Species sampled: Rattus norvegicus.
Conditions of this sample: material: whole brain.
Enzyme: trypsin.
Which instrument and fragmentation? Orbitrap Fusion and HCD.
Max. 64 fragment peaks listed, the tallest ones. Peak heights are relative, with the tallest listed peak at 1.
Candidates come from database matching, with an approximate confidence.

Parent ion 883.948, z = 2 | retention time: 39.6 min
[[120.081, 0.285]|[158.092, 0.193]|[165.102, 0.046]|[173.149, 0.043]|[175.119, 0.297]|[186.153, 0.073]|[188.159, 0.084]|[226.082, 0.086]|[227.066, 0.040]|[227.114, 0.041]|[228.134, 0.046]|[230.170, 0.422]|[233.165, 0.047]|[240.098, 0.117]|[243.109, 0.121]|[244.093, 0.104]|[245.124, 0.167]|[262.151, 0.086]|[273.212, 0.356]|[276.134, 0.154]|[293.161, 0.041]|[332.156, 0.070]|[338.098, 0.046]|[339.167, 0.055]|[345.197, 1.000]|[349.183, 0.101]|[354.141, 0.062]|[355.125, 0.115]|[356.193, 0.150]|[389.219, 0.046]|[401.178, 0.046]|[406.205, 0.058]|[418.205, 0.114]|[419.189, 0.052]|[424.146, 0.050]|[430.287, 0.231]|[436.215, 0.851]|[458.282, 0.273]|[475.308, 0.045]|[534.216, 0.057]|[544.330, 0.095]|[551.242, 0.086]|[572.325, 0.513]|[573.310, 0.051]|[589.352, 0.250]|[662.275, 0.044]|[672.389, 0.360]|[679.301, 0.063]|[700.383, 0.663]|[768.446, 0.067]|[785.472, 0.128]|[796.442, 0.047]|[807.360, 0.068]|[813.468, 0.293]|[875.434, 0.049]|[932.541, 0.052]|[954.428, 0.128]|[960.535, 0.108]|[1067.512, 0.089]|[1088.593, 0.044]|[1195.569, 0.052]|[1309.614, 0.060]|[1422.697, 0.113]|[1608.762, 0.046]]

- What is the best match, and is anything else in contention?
  (tmt)-DLNQLFQQDSSSR 99%

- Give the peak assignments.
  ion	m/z
immonium F	120.08
y1-NH3	158.09
y1	175.12
int(LN)	228.13
intact tag	230.17
int(NQ)	243.11
int(QD)	244.09
y2-NH3	245.12
y2	262.15
int(FQ)	276.13
y3-NH3	332.16
b1	345.20
y3	349.18
int(LNQ)	356.19
int(QLF)	389.22
y4-H2O	418.21
y4-NH3	419.19
a2	430.29
y4	436.22
b2	458.28
y5-NH3	534.22
a3	544.33
y5	551.24
b3	572.33
y6-NH3	662.28
a4	672.39
y6	679.30
b4	700.38
a5	785.47
b5-NH3	796.44
y7	807.36
b5	813.47
prec-NH3 2+	875.43
a6	932.54
y8	954.43
b6	960.54
y9	1067.51
b7	1088.59
y10	1195.57
y11	1309.61
y12	1422.70